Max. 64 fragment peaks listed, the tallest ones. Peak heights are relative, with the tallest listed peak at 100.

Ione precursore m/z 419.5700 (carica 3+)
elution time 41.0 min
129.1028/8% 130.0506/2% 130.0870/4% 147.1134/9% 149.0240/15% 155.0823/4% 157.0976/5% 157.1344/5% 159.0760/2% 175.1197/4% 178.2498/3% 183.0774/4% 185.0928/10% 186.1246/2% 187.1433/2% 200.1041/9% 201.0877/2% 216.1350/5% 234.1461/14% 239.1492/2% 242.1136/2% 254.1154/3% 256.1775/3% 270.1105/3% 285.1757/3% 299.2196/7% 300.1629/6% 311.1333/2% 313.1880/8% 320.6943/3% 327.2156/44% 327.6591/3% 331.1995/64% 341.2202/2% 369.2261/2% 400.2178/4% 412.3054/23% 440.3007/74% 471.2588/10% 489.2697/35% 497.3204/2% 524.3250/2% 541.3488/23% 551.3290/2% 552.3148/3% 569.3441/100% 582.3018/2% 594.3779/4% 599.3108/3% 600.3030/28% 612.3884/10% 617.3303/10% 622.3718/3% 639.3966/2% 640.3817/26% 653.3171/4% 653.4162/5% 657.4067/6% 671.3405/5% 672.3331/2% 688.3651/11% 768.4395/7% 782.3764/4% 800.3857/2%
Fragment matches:
y1+ +K 147.1134
y2+ +S 234.1461
y3+ +P 331.1995
y5+ +AS 489.2697
y6+ +Q 617.3303
y7+ +A 688.3651
b2+ +RV 256.1775
b3+ +A 327.2156
b4+ +L 440.3007
b5+ +E 569.3441
b5++ 285.1757
b6+ +A 640.3817
b6++ 320.6943
b7+ +Q 768.4395
y1-H2O+ 129.1028
y1-NH3+ 130.0870
y2-H2O+ 216.1350
y3-H2O+ 313.1880
y3-H2O++ 157.0976
y4-H2O+ 400.2178
y5-H2O+ 471.2588
y6-NH3+ 600.3030
y6-H2O++ 300.1629
y7-NH3+ 671.3405
y8-NH3+ 800.3857
b2-NH3+ 239.1492
b5-H2O+ 551.3290
b5-NH3+ 552.3148
b6-H2O+ 622.3718
a3+ 299.2196
a4+ 412.3054
a5+ 541.3488
a6+ 612.3884
internal AS 159.0760
internal EA-H2O 183.0774
internal SP 185.0928
internal AQ 200.1041
internal EA 201.0877
Candidates, best first:
1) RVALEAQASPSK, 99%
PTMs: none
Molecular formula: C53H93N17O18
Mass error: -0.2 ppm
Intensity explained: 87%
Bonds covered: 9 of 11
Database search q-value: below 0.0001
Source protein: Uncharacterized protein (C48E7.1, O02082)
Position in protein: 142-153
Observed mass: 1255.688 Da
Residues whose order the peaks leave open: R1-V2, A8-S9
Likely co-fragmented peptide: AIGVKPPR, 2+, precursor 419.27. Ions: y1+ 175.1197, b4+ 341.2202, y3+ 369.2261, y4+ 497.3204, y6+ 653.4162

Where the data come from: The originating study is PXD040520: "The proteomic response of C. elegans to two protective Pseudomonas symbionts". The analysed material came from Caenorhabditis elegans. Sample details: material: whole body; genotype: wild type; treatment: Pseudomonas lurida MYb11; time: 12 h post L4 (young adult); medium: peptone-free medium plates. For digestion, trypsin was used. The spectra come from Orbitrap Fusion Lumos, and fragmentation was by HCD.